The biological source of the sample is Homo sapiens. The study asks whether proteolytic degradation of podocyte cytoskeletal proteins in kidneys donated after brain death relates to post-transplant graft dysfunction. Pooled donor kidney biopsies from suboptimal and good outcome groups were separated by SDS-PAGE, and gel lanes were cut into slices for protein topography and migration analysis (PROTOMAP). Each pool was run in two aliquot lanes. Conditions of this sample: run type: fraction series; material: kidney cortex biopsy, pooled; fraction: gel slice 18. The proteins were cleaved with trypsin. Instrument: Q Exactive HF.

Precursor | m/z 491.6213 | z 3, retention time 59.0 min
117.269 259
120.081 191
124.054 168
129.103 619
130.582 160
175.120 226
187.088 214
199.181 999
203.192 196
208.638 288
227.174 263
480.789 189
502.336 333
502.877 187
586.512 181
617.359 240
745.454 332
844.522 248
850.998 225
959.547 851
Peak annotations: 175.120 = y1; 199.181 = a2; 227.174 = b2; 502.336 = y4; 617.359 = y5; 745.454 = y6; 844.522 = y7; 959.547 = y8
Possible sequences:
  LLTWDVKDTLLR	0.99
Molecular formula: C68H113N17O19 | Theoretical neutral mass: 1471.8399 Da | Precursor mass error: +1.5 ppm | Matched intensity: 55% | Cleavages seen: 7 of 11 | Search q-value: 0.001 | From protein: Haloacid dehalogenase-like hydrolase domain-containing protein 3 (HDHD3, Q9BSH5) | Order not fixed by the main ion series: T3-W4, T9-L11